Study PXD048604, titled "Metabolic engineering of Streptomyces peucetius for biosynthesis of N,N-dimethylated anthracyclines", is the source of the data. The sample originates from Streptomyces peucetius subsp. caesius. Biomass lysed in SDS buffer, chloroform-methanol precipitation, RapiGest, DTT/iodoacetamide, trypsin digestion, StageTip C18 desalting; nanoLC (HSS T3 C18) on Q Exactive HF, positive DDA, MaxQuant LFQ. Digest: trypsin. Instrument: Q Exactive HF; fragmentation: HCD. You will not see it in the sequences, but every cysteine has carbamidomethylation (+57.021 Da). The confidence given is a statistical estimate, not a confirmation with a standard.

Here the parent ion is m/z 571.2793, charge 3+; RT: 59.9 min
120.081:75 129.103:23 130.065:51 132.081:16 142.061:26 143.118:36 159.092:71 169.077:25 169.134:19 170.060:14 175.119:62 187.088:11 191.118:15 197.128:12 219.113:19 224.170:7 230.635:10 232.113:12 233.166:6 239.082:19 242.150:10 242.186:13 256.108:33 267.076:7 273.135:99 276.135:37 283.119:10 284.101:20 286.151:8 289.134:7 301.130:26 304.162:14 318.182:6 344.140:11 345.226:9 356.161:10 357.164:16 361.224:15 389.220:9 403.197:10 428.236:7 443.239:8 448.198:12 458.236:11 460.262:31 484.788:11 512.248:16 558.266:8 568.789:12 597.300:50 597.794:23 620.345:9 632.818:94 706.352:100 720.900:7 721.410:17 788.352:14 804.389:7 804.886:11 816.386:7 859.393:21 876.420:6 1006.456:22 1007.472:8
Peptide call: NWFAGLFATEDRER 99%
Modified residues: none
Molecular formula: C77H110N22O23
Share of listed intensity explained: 63%
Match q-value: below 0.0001
Precursor neutral mass: 1710.816 Da
Peak identities:
| m/z | ion |
|---|---|
| 120.081 | Imm-F |
| 159.092 | Imm-W |
| 175.119 | y1 |
| 191.118 | internal FA-CO |
| 219.113 | internal FA |
| 230.635 | y3++ |
| 242.150 | internal AGL |
| 273.135 | a2 |
| 276.135 | internal FAG |
| 283.119 | b2-H2O |
| 284.101 | b2-NH3 |
| 286.151 | y2-H2O |
| 301.130 | b2 |
| 304.162 | y2 |
| 318.182 | internal GLF |
| 389.220 | internal FAGL |
| 403.197 | y6++ |
| 443.239 | y3-NH3 |
| 448.198 | b3 |
| 460.262 | y3 |
| 512.248 | y8++ |
| 558.266 | y4-NH3 |
| 568.789 | y9++ |
| 597.300 | y10++ |
| 632.818 | y11++ |
| 706.352 | y12++ |
| 788.352 | y6-NH3 |
| 859.393 | y7-NH3 |
| 876.420 | y7 |
| 1006.456 | y8-NH3 |